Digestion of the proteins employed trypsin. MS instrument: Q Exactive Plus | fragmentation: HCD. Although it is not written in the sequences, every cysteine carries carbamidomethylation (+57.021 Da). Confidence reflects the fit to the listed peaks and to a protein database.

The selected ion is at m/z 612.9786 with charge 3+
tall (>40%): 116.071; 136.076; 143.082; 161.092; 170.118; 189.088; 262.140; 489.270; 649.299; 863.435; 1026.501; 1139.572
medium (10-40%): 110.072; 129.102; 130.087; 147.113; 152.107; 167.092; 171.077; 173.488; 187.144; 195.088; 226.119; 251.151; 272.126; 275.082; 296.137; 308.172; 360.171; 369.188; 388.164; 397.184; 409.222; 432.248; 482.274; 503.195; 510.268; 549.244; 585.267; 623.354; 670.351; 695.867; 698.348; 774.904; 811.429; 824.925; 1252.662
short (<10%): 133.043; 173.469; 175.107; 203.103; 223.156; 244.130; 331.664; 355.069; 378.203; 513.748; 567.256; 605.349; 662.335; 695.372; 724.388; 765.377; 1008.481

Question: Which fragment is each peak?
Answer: 110.072 imm H, 129.102 y1-H2O, 130.087 y1-NH3, 133.043 imm C(cam), 136.076 imm Y, 147.113 y1, 161.092 a2, 167.092 internal GH-CO, 171.077 b2-H2O, 175.107 internal TT-CO, 189.088 b2, 195.088 internal GH, 203.103 internal TT, 223.156 internal HL-CO, 244.130 y2-H2O, 251.151 internal HL, 262.140 y2, 272.126 b3-H2O, 275.082 internal CGG, 296.137 internal TGH, 308.172 internal GHL, 378.203 internal YK(hib), 388.164 internal CGGI, 397.184 internal TTGH, 409.222 internal TGHL, 432.248 y4, 489.270 y5, 513.748 y8^2, 567.256 b6-H2O, 585.267 b6, 649.299 y6, 670.351 a7, 695.372 y11^2, 695.867 y11^2 iso1, 698.348 b7, 811.429 b8, 824.925 y14^2, 863.435 y7, 1008.481 y8-H2O, 1026.501 y8, 1139.572 y9, 1252.662 y10

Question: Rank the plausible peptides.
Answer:
1) STTTGHLIYK(hib)CGGIDK - very likely

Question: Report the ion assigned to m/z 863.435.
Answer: For m/z 863.435, the assignment is y7: the last 7 residues (KCGGIDK), charge 1+.

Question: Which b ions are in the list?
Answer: b2, b6, b7 and b8.